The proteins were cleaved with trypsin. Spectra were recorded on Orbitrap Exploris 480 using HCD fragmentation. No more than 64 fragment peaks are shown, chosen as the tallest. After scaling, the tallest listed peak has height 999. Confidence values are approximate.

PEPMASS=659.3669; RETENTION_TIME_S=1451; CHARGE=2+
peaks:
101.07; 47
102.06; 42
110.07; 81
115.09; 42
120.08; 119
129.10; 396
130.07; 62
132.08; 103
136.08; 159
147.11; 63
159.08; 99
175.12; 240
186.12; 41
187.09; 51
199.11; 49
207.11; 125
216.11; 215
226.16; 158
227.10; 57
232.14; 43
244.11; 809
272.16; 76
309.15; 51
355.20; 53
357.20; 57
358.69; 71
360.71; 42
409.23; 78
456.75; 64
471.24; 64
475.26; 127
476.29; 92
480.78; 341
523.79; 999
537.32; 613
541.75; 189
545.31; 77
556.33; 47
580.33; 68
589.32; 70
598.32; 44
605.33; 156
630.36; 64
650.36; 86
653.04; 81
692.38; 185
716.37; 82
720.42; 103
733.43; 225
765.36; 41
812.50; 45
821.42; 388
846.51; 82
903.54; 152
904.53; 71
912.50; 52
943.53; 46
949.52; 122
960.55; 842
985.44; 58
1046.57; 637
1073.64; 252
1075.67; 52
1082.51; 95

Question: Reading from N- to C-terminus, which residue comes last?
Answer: Arginine (R).

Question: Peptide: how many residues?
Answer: 12 residues long.

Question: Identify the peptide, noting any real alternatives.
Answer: TGLPKEFEAIGR
Posterior probability: 99%

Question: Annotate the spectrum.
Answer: 102.06 is immonium E, 120.08 is immonium F, 159.08 is b2, 175.12 is y1, 232.14 is y2, 272.16 is b3, 355.20 is internal PKE, 475.26 is y8^2, 523.79 is y9^2, 545.31 is y5, 580.33 is y10^2, 650.36 is p-H2O^2, 692.38 is y6, 821.42 is y7, 949.52 is y8, 1046.57 is y9

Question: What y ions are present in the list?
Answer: y1, y2, y5, y6, y7, y8, y9 and y10.

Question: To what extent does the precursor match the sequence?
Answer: Calc. m/z 659.3617, error +7.9 ppm.

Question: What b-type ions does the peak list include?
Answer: b2 and b3.

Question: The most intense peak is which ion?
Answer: mz=523.79; ion=y9^2; description=the last 9 residues (PKEFEAIGR), charge 2+